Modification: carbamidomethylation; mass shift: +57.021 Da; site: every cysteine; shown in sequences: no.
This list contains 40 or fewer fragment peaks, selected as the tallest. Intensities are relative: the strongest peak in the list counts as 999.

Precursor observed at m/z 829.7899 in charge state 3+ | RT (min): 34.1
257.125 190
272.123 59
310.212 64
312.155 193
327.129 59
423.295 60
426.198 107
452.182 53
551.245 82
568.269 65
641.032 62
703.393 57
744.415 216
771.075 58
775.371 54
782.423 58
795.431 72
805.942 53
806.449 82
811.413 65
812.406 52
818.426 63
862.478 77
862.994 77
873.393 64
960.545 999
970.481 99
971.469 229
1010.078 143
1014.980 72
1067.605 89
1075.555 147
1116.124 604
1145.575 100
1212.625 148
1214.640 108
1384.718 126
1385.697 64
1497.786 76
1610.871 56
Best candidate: AANPDVPVIIITAHGTVDSAVDAIK (0.99)
Modifications: none; Chemical formula: C110H183N29O36; Mass error: +3.9 ppm; Matched intensity: 76%; Cleavages seen: 13 of 24; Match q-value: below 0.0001; Source protein: Sigma-54 dependent DNA-binding response regulator (MXAN_3555, Q1D6H5); Species: Myxococcus xanthus; Observed mass: 2486.348 Da; Order not fixed by the main ion series: P7-V8, T12-A13, G15-V17, S19-K25
Marked peaks:
- b3, 257.125
- internal PVI, 310.212
- internal PDV, 312.155
- internal NPD, 327.129
- internal PVII, 423.295
- internal NPDV, 426.198
- b5-17, 452.182
- b6-17, 551.245
- b6, 568.269
- y7, 703.393
- y22^3, 744.415
- y23^3, 782.423
- y16^2, 805.942
- y16^2 13C, 806.449
- y8, 818.426
- y17^2, 862.478
- y19^2, 960.545
- y20^2, 1010.078
- y21^2, 1067.605
- y11, 1075.555
- y22^2, 1116.124
- y12, 1212.625
- y14, 1384.718
- y15, 1497.786
- y16, 1610.871

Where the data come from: The sample material stems from Myxococcus xanthus DK 1622. Experimental condition: strain: DK1622 background; material: cells. Protease: trypsin. Setup: Orbitrap Exploris 480, HCD.